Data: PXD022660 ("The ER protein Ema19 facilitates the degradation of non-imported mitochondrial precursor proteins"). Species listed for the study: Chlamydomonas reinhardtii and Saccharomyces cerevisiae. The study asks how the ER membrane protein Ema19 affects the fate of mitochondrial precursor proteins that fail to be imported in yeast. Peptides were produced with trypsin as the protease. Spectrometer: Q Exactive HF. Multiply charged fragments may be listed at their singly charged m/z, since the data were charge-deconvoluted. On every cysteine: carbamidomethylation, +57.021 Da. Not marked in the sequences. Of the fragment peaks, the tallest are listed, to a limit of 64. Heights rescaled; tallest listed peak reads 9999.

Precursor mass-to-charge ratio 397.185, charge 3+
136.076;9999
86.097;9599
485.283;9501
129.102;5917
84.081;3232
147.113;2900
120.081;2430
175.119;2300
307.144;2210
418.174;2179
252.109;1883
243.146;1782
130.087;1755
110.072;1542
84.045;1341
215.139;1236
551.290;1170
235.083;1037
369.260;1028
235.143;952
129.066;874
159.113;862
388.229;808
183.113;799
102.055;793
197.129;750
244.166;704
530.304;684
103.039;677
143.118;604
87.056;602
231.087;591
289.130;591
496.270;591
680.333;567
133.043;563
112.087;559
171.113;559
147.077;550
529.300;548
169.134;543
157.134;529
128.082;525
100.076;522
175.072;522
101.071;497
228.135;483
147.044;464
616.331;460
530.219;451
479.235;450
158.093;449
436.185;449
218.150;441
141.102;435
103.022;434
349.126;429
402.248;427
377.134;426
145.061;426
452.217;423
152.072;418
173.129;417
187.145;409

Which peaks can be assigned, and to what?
[(147.11, "y1"), (307.14, "y2"), (436.19, "y3"), (228.14, "b2"), (479.24, "b4"), (129.10, "y1-H2O"), (130.09, "y1-NH3"), (289.13, "y2-H2O"), (418.17, "y3-H2O"), (530.22, "y8-NH3^2+"), (84.05, "immonium E-H2O"), (84.08, "immonium K-NH3"), (86.10, "immonium L/I"), (87.06, "immonium N"), (101.07, "immonium Q"), (102.06, "immonium E"), (110.07, "immonium H"), (120.08, "immonium F"), (133.04, "immonium C(cam)")]

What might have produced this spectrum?
LNHNQFECK
Posterior probability: 0.99
Other candidates: nothing close

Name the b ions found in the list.
b2 and b4.

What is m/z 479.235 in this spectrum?
m/z 479.235 represents b4, namely the first 4 residues (LNHN), charge 1+.

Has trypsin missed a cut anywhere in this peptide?
It has none.